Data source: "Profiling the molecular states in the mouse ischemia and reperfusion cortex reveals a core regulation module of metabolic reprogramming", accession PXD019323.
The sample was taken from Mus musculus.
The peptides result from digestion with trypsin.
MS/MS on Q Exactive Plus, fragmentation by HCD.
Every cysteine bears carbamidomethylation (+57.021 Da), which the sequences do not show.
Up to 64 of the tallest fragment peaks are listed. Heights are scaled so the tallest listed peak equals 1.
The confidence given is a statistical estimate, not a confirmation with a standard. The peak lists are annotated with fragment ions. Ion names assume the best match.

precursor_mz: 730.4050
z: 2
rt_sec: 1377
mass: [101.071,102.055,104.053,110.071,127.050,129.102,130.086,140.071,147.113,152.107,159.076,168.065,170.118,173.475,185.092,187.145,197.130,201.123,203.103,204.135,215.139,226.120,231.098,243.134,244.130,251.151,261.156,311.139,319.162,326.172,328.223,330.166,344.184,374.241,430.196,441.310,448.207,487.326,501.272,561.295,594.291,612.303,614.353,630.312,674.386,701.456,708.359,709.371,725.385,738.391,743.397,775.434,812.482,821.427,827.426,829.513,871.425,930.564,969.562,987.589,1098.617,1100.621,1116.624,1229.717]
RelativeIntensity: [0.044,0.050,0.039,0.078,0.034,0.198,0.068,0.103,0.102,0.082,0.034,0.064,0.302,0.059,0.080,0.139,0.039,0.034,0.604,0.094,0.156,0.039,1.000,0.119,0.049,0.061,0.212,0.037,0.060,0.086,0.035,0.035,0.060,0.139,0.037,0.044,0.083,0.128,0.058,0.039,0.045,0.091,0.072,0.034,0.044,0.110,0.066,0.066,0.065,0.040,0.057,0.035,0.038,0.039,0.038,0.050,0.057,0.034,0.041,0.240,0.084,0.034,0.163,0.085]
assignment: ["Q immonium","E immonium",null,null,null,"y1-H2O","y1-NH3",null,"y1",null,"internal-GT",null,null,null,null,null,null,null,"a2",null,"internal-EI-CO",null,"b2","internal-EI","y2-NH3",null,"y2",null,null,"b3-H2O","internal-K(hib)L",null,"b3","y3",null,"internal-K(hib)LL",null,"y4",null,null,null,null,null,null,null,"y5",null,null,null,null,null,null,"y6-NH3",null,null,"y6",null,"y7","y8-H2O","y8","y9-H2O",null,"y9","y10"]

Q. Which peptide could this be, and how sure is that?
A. {"TEIEGTQK(hib)LLNK": 0.90}

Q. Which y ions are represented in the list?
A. y1, y2, y3, y4, y5, y6, y7, y8, y9 and y10.

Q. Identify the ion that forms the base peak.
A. Assignment for m/z 231.098: b2, i.e. the first 2 residues (TE), charge 1+.